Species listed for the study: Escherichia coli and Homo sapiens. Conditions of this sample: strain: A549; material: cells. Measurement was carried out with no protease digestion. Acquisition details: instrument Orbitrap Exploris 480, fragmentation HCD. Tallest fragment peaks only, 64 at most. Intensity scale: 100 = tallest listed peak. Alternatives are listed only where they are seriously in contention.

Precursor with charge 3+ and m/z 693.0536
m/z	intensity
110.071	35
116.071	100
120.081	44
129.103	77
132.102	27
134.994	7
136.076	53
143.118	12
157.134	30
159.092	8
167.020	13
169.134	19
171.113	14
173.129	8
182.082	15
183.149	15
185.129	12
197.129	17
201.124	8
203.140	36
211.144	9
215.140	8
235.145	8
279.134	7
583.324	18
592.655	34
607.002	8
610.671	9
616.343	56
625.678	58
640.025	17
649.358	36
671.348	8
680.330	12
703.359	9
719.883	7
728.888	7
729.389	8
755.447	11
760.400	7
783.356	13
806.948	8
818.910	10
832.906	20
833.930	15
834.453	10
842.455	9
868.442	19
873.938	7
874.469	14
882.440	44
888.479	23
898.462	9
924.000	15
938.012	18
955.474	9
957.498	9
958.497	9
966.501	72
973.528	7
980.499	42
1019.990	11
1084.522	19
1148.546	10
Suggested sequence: EREIVRDIKEKLCYVAL
Probability correct: 90%
Lower-ranked matches: none
Chemical formula: C92H157N25O27S; Explained intensity: 15%; Bond coverage: 5 of 16; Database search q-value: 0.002
Peaks accounted for:
132.10  y_1
203.14  y_2
755.45  b_12++
806.95  b_13++
888.48  b_14++
938.01  b_15++
973.53  b_16++
185.13  y_2-H2O
136.08  imm. Y